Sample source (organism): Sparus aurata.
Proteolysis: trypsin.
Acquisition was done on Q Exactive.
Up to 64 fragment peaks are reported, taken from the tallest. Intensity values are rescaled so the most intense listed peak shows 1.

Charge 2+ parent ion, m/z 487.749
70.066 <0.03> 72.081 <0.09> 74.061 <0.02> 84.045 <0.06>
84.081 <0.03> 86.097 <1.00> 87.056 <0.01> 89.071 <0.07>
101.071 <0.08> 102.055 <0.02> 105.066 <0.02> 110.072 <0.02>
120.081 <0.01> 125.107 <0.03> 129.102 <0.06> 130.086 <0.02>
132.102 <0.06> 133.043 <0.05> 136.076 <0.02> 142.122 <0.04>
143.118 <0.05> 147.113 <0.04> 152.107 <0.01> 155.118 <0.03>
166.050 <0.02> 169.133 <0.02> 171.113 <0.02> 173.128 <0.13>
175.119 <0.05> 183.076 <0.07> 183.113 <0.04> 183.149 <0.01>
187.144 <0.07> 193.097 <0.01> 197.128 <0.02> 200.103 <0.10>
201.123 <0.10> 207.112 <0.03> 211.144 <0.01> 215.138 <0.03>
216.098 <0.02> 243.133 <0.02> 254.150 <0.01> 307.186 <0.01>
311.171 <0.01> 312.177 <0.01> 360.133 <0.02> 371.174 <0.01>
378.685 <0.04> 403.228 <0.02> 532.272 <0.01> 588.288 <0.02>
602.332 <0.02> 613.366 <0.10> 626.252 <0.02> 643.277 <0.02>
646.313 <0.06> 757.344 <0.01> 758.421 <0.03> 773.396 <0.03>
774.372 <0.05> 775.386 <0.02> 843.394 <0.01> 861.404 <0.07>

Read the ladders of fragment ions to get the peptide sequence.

The neutral mass is 973.483 Da for the 2+ precursor at m/z 487.749.

From a start of water plus a proton (19.018), the y ions read from the C-terminal end:
y1 132.102: +113.084 = L/I
y 532.272: +400.170 = an unread stretch
y 646.313: +114.041 = N
y 774.372: +128.059 = Q
y 861.404: +87.032 = S
Final y -> MH+: 113.09 = L/I

The b-ion series, read from the N-terminus, with a start of 1.007 (one proton):
b2 201.123: +200.116 = a gap (could be L/I + S, or T + V, in either order)
b 843.394: +642.271 = an unread stretch
Taking water and the last b ion from MH+ leaves 113.09 = L/I

The steps fix LSQN[400.170]L, where a mass stands for residues that they leave open. Mass does not tell L from I, so L stands for either.

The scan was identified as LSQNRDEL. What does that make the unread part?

RDE accounts for the 400.170 gap (calc. 400.171).
The peptide's calculated mass is 973.483 Da.

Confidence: high, 99%
Assigned peaks: 84.045 is immonium E-H2O, 86.097 is immonium L/I, 87.056 is immonium N, 101.071 is immonium Q, 102.055 is immonium E, 132.102 is y1, 173.128 is a2, 183.113 is b2-H2O, 201.123 is b2, 216.098 is int. SQ, 243.133 is y2-H2O, 311.171 is b3-H2O, 378.685 is y6-H2O^2+, 532.272 is y4, 646.313 is y5, 757.344 is y6-NH3, 774.372 is y6, 843.394 is b7, 861.404 is y7